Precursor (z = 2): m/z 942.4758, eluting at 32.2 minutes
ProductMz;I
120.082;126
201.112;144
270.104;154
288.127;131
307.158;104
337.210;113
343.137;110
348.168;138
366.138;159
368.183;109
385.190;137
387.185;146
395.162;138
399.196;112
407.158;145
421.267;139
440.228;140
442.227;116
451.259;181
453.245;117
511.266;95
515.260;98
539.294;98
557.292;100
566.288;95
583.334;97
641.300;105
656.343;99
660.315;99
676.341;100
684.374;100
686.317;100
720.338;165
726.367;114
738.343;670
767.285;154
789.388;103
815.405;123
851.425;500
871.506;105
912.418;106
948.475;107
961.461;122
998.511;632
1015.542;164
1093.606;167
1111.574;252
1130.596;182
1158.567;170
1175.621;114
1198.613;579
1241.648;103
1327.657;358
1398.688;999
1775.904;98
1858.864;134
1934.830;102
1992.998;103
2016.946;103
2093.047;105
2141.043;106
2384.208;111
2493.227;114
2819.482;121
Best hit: VTEGVAESLFLPRTDYS [very high]
PTMs: none | Calculated monoisotopic mass: 1882.9313 Da | Mass error: +3.1 ppm | Cleavages seen: 8 of 16 | Source protein: HLA class II histocompatibility antigen, DP alpha 1 chain (HLA-DPA1, P20036) | Residues: 159-175 | Taxon: Homo sapiens | Order taken from the database: V1-G4, L9-F10, R13-S17
Marked peaks:
m/z 641.300: y5
m/z 738.343: y6
m/z 851.425: y7
m/z 1111.574: y9
m/z 1198.613: y10
m/z 1327.657: y11
m/z 1398.688: y12
m/z 387.185: b4
m/z 557.292: b6
m/z 720.338: y6-18
m/z 120.082: Imm-F

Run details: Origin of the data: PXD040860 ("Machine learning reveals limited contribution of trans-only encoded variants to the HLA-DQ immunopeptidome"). The biological source of the sample is Homo sapiens. Sample details: run type: fraction series; strain: IHW09052; material: HLA-homozygous B lymphoblastoid cells; medium: RPMI with 15% fetal bovine serum and sodium pyruvate; extract: HLA-DQ-bound peptides (SPVL3 antibody affinity eluate); fraction: RP-HPLC fraction 24. Protease: none. Data acquired on TripleTOF 5600.